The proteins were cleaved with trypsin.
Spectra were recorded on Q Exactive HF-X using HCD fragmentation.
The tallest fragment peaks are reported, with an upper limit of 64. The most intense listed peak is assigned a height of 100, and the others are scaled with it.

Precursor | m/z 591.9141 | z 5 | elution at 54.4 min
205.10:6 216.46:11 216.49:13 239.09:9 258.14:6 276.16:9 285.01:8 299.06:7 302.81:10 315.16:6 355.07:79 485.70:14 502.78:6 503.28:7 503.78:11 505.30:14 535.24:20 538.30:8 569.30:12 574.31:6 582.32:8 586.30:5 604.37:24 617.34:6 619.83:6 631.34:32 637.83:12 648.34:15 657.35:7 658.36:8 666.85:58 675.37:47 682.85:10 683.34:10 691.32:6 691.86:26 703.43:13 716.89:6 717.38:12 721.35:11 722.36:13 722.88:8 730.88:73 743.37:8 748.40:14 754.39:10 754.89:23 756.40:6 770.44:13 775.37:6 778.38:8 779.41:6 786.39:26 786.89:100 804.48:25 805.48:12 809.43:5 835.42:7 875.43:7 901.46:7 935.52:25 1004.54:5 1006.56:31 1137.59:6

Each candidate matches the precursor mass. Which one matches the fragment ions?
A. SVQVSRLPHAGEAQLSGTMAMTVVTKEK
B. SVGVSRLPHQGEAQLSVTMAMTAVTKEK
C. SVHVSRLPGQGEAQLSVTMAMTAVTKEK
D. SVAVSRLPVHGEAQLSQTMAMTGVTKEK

Candidate A. Per candidate, the matched b and y ions number 21 for A, 3 for B, 3 for C and 4 for D.

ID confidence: 99%
Matched peaks:
m/z 730.88: b14++
m/z 666.85: b13++
m/z 631.34: b12++
m/z 1006.56: y9
m/z 691.86: y13++
m/z 935.52: y8
m/z 804.48: y7
m/z 604.37: y5
m/z 648.34: y12++
m/z 505.30: y4
m/z 748.40: y14++
m/z 722.36: b14-NH3++
m/z 703.43: y6
m/z 770.44: b7
m/z 569.30: y10++
m/z 503.78: y9++
m/z 683.34: y13-NH3++
m/z 682.85: y13-H2O++
m/z 276.16: y2
m/z 538.30: b10++
m/z 901.46: b18-NH3++
m/z 503.28: b9++ iso1
m/z 502.78: b9++
m/z 258.14: y2-H2O
m/z 619.83: y11++
m/z 315.16: b3
m/z 1137.59: y10